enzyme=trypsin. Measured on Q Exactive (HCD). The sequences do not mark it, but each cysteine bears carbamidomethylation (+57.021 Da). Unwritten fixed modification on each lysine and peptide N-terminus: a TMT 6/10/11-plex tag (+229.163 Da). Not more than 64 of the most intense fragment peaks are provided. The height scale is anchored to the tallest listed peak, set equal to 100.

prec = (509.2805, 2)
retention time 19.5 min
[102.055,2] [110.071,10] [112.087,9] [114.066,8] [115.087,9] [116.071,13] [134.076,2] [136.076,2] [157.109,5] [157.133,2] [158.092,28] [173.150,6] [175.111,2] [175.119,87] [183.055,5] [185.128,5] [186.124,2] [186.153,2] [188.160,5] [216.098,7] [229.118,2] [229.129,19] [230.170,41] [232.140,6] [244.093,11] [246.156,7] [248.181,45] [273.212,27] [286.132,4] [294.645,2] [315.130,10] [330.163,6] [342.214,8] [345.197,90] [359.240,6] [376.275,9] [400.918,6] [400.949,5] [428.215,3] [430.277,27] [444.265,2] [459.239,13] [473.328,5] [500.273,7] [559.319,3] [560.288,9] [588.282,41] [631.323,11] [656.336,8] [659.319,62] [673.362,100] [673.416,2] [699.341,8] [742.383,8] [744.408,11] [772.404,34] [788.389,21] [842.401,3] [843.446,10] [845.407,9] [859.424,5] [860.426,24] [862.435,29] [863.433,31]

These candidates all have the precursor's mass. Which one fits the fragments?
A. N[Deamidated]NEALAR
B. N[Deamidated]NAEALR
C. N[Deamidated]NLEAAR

It's A: N[Deamidated]NEALAR.

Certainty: 99%
Fragment ions: 175.119 = y1, 246.156 = y2, 359.240 = y3, 430.277 = y4, 559.319 = y5, 673.362 = y6, 345.197 = b1, 459.239 = b2, 588.282 = b3, 659.319 = b4, 772.404 = b5, 843.446 = b6, 157.109 = y1-H2O, 158.092 = y1-NH3, 229.129 = y2-NH3, 342.214 = y3-NH3, 656.336 = y6-NH3, 560.288 = a3, 631.323 = a4, 744.408 = a5, 500.273 = p-H2O^2+, 157.133 = AL-CO internal, 185.128 = AL internal, 216.098 = NE-CO internal, 244.093 = NE internal, 315.130 = NEA internal, 428.215 = NEAL internal, 102.055 = E immonium, 112.087 = R-NH3 immonium, 230.170 = whole tag